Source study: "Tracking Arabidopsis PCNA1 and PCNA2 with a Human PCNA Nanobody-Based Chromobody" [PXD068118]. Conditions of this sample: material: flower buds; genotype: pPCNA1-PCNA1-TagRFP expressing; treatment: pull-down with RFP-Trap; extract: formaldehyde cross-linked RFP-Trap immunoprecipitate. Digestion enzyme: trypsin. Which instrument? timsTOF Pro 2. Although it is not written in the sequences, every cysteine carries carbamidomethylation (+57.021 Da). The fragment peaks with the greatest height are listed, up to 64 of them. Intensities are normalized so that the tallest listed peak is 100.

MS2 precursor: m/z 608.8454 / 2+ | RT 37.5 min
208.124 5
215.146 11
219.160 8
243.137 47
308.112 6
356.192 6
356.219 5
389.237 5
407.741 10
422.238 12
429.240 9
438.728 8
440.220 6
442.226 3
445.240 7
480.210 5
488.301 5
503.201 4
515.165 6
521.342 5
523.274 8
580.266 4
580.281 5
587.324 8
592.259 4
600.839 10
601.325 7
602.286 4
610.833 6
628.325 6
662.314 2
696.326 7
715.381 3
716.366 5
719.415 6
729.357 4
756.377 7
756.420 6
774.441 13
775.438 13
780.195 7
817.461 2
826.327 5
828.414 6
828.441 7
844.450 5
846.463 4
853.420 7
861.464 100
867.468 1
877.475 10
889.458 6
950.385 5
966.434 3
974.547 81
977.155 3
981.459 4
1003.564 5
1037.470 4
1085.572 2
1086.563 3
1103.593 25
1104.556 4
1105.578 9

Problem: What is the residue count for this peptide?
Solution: Length: 11 residues.

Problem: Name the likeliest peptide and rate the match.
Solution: IELSGTQVEIK - high, 99%

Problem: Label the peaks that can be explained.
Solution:
  243.14 b2
  356.22 b3
  389.24 y3
  422.24 y8-H2O^2
  488.30 y4
  601.33 b6
  756.42 y7-H2O
  774.44 y7
  775.44 y7 iso1
  828.44 b8
  844.45 y8-NH3
  861.46 y8
  974.55 y9
  1085.57 y10-H2O
  1086.56 y10-NH3
  1103.59 y10